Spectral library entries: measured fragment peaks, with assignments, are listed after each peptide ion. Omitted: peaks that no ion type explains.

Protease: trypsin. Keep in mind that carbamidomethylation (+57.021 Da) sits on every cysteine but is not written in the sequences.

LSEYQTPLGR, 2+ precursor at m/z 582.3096
215.118:23 "y2-NH3"
232.143:32 "y2"
328.201:25 "y3-NH3"
345.231:25 "y3"
425.244:21 "y4-NH3"
442.280:90 "y4"
543.323:50 "y5"
653.376:21 "y6-H2O"
654.367:54 "y6-NH3"
671.395:50 "y6"
834.439:100 "y7"
945.478:32 "y8-H2O"
963.485:43 "y8"
1050.513:21 "y9"
How sure: 0.99